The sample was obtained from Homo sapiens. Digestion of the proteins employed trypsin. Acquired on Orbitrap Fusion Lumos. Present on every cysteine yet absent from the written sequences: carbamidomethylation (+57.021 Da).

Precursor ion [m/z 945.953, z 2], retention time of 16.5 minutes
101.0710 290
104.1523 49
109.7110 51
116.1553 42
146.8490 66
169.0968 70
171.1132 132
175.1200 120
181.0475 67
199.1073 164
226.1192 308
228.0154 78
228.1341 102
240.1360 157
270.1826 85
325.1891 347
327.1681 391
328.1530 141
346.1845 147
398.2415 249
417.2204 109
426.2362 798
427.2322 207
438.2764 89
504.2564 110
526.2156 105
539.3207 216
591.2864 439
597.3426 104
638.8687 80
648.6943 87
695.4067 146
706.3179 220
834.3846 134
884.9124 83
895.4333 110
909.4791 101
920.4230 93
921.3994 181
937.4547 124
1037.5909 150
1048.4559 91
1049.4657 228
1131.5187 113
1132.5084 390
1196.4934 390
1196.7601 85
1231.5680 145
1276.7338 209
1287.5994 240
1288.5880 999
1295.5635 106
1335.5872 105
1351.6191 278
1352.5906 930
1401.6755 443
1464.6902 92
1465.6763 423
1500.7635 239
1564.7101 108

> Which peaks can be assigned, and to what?
imm(Q) at 101.0710, a2 at 171.1132, y1 at 175.1200, b2 at 199.1073, int PQ at 226.1192, int QV at 228.1341, int VIG at 270.1826, int PQV at 325.1891, b3 at 327.1681, y3 at 346.1845, a4 at 398.2415, y4 at 417.2204, b4 at 426.2362, y5 at 504.2564, b5 at 539.3207, y6 at 591.2864, b7 at 695.4067, y7 at 706.3179, y8 at 834.3846, y17^2 at 895.4333, y9 at 921.3994, p-NH3^2 at 937.4547, y10 at 1049.4657, y11-CH4SO at 1132.5084, y11 at 1196.4934, y12-CH4SO at 1231.5680, y13-CH4SO at 1288.5880, y12 at 1295.5635, y13 at 1352.5906, y14-CH4SO at 1401.6755, y14 at 1465.6763

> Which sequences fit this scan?
TPQVIGVM[Oxidation]QSQN[Deamidated]SSAGNR (0.98)

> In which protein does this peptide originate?
Cleavage and polyadenylation specificity factor subunit 4 (CPSF4, O95639), residues 218 to 235.

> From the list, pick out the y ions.
y1, y3, y4, y5, y6, y7, y8, y9, y10, y11, y12, y13, y14 and y17.

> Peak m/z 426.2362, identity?
Identity of m/z 426.2362: b4 - the first 4 residues (TPQV), charge 1+.

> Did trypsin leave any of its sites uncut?
The peptide contains none.